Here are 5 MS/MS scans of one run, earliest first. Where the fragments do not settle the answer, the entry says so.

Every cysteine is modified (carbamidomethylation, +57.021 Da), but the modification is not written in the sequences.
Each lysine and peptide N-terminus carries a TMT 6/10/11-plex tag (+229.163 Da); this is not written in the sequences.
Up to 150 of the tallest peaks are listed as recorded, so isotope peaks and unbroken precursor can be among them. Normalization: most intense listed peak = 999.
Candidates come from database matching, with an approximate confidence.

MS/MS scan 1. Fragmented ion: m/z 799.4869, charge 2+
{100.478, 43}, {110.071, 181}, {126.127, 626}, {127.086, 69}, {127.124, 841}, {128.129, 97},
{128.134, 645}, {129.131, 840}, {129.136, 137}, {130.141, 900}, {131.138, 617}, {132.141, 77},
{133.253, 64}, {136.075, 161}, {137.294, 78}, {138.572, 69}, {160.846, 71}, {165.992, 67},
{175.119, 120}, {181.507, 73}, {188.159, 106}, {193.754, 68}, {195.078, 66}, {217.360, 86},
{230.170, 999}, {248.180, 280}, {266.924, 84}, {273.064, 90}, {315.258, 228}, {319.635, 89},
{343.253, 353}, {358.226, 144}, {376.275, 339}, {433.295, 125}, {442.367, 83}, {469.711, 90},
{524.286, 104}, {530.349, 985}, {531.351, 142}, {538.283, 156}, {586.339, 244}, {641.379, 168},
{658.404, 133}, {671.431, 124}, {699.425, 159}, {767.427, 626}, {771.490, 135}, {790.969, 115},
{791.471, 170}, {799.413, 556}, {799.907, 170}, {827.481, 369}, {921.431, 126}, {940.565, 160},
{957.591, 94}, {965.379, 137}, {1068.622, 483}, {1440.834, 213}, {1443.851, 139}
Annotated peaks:
376.275  y1
433.295  y2
530.349  y3
658.404  y4
771.490  y5
343.253  b1
586.339  b3
699.425  b4
827.481  b5
940.565  b6
1068.622  b7
641.379  y4-NH3
315.258  a1
671.431  a4
790.969  precursor-NH3^2
230.170  cleaved tag
126.127  reporter
127.124  reporter
128.129  reporter
128.134  reporter
129.131  reporter
129.136  reporter
130.141  reporter
131.138  reporter
132.141  reporter 13C
531.351  y3 13C
791.471  precursor-NH3^2 13C
Best match: LQN(deam)LQLQPGK
Confidence: 0.75
Alternatives: LQ(deam)NLQLQPGK (0.25)
Same sequence; the site is what is uncertain.
Protein's organism: Felis catus

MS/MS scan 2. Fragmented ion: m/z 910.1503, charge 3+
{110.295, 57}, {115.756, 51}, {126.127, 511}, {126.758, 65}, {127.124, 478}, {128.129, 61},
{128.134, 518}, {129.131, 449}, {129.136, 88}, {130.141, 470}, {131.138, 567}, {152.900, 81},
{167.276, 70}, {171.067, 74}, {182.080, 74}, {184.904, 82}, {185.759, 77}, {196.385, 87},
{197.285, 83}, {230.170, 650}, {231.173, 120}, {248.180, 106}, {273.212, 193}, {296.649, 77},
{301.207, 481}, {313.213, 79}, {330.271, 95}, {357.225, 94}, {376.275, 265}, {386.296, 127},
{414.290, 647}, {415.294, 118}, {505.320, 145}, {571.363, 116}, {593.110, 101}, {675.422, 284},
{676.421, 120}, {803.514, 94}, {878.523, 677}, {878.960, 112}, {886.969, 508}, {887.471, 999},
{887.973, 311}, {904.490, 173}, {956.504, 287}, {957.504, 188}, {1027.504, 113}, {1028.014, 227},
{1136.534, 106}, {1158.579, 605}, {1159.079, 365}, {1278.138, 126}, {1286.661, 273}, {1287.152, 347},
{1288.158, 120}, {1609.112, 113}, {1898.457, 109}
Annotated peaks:
376.275  y1
505.320  y2
675.422  y4
904.490  y6
886.969  y13^2
301.207  b1
414.290  b2
956.504  b7
1027.504  b16^2
887.471  y6-NH3
273.212  a1
386.296  a2
230.170  cleaved tag
126.127  reporter
127.124  reporter
128.129  reporter
128.134  reporter
129.131  reporter
129.136  reporter
130.141  reporter
131.138  reporter
231.173  cleaved tag 13C
415.294  b2 13C
676.421  y4 13C
957.504  b7 13C
1028.014  b16^2 13C
Best match: ALPCAVDVRDEQQINN(deam)AVEK
Confidence: 0.75
Alternatives: ALPCAVDVRDEQQIN(deam)NAVEK (0.10)
Same sequence; the site is what is uncertain.
Protein's organism: Felis catus

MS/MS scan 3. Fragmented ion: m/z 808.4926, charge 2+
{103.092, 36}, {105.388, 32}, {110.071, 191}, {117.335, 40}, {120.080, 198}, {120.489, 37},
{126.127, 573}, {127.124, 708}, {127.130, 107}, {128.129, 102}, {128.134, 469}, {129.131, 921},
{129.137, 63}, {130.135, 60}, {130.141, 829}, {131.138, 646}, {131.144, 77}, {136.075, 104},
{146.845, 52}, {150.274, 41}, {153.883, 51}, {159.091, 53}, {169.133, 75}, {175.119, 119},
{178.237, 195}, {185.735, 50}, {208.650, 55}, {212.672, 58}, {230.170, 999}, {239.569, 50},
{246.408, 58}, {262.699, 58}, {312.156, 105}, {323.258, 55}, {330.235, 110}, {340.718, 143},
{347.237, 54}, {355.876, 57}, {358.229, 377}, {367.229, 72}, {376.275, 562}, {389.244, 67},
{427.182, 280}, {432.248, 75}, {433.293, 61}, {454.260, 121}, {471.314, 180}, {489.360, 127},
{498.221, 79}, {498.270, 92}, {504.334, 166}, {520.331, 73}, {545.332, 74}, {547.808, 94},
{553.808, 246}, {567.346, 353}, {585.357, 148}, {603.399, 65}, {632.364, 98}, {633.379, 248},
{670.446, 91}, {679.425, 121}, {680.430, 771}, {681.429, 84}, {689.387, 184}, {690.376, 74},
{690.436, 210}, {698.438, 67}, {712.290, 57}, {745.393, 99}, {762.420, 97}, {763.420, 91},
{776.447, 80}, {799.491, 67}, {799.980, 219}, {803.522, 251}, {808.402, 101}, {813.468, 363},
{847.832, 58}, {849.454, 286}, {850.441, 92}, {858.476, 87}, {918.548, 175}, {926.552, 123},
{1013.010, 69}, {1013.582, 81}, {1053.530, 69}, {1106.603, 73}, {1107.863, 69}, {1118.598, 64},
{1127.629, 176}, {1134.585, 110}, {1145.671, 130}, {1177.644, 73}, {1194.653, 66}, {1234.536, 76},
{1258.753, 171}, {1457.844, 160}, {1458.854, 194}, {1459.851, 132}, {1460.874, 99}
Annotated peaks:
376.275  y1
489.360  y2
603.399  y3
690.436  y4
803.522  y5
918.548  y6
1145.671  y8
1258.753  y9
358.229  b1
471.314  b2
585.357  b3
698.438  b4
813.468  b5
926.552  b6
1013.582  b7
1127.629  b8
567.346  b3-H2O
680.430  b4-H2O
330.235  a1
670.446  a4
799.491  precursor-H2O^2
799.980  precursor-NH3^2
230.170  cleaved tag
126.127  reporter
127.124  reporter
127.130  reporter
128.129  reporter
128.134  reporter
129.131  reporter
129.137  reporter
130.135  reporter
130.141  reporter
131.138  reporter
131.144  reporter
681.429  b4-H2O 13C
Best match: QLNIDISNIK
Confidence: 0.99
Modified residues: only the fixed ones
Formula: C66[13C]8H128N16[15N]2O21
Bonds covered: 9 of 9
Specificity: one end was not made by the enzyme

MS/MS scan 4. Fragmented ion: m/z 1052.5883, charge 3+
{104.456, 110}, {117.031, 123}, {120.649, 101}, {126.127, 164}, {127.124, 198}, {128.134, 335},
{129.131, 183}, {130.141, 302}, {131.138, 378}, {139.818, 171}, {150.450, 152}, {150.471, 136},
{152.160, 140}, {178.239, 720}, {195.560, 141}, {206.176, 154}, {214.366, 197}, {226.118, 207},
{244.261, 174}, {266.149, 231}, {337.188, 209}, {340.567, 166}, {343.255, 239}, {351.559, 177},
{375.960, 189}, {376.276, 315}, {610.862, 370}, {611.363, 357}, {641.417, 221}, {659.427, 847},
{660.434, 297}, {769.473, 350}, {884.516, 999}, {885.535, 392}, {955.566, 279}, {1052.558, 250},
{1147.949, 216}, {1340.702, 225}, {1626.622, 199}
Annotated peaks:
376.276  y1
659.427  y4
955.566  y7
610.862  y10^2
343.255  b1
641.417  b4
769.473  b5
884.516  b6
226.118  internal PQ
266.149  internal PPA
337.188  internal PPAA
126.127  reporter
127.124  reporter
128.134  reporter
129.131  reporter
130.141  reporter
131.138  reporter
611.363  y10^2 13C
660.434  y4 13C
Best match: IQVAQDPSINLVEGSPGPPAAPQPSVK picked at isotope +1
Confidence: 0.90
Modified residues: only the fixed ones
Formula: C135[13C]8H234N34[15N]2O43
Bonds covered: 8 of 26
Protein's organism: Felis catus

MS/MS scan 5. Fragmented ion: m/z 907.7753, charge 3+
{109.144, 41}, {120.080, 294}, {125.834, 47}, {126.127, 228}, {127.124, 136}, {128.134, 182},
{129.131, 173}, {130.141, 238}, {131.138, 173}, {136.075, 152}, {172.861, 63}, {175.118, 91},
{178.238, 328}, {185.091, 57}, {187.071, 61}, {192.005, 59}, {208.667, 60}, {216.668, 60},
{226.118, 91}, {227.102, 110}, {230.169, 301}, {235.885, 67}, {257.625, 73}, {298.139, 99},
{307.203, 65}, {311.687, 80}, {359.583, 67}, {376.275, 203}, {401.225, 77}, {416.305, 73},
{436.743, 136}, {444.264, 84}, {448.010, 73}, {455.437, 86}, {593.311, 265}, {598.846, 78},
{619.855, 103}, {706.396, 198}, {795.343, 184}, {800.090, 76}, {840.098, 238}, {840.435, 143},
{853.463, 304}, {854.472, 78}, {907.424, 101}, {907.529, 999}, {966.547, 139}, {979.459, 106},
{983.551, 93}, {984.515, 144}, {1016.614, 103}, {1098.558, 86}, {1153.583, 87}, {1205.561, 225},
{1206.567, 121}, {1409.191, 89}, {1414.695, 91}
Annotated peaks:
175.118  y1
795.343  y6
979.459  y8
1205.561  y10
593.311  b3
706.396  b4
853.463  b5
966.547  b6
1414.695  b10
298.139  internal PEA
120.080  imm F
230.169  cleaved tag
126.127  reporter
127.124  reporter
128.134  reporter
129.131  reporter
130.141  reporter
131.138  reporter
854.472  b5 13C
1206.567  y10 13C
Best match: FSEIFLGEFDTPEAIWSSEMR picked at isotope +1
Confidence: 0.90
Modified residues: only the fixed ones
Formula: C122[13C]4H183N26[15N]O38S
Bonds covered: 9 of 20
Protein's organism: Felis catus

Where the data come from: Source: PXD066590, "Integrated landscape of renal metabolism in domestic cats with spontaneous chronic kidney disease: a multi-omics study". Organism: Felis catus. Sample conditions: material: kidney cortex. The digesting enzyme was trypsin. The data come from Orbitrap Fusion Lumos.